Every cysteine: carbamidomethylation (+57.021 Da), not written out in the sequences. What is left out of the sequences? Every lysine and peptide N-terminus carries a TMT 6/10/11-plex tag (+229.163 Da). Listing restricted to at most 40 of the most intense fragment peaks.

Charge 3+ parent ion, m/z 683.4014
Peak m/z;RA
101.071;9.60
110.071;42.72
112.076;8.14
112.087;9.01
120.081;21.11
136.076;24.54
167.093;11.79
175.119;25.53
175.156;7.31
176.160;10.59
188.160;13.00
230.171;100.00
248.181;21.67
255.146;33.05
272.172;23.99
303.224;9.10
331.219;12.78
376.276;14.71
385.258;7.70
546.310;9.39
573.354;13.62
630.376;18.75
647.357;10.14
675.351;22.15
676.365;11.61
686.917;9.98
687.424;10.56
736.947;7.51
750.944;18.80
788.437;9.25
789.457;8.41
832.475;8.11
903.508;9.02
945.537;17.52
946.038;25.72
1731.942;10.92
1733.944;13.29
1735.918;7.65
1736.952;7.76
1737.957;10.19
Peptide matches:
  TTNEIKNLQYLPR [99%]
PTMs: only the fixed ones
Chemical formula: C86[13C]8H156N22[15N]2O26
Precursor error: -0.4 ppm
Intensity explained: 61%
Bond coverage: 11 of 12
Protein: Round spermatid basic protein 1-like (Rsbn1l, D3Z0K6)
Position in protein: 521-533
Ion assignments: [(175.119, "y1"), (272.172, "y2"), (385.258, "y3"), (789.457, "y6"), (903.508, "y7"), (687.424, "y9++"), (331.219, "b1"), (546.310, "b3"), (675.351, "b4"), (788.437, "b5"), (573.354, "b6++"), (630.376, "b7++"), (686.917, "b8++"), (750.944, "b9++"), (832.475, "b10++"), (255.146, "y2-NH3"), (303.224, "a1"), (647.357, "a4"), (101.071, "immonium Q"), (112.087, "immonium R-NH3"), (136.076, "immonium Y"), (230.171, "cleaved tag")]

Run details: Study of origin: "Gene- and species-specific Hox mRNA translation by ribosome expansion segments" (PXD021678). Sample species: Mus musculus. Recorded for this sample: strain: C3H/10T1/2; material: cell lysate; extract: 4xS1m aptamer RNA pulldown, RNase A eluate. Cleavage enzyme: trypsin. Mass spectrometer: LTQ Orbitrap Elite. Fragmentation method: HCD.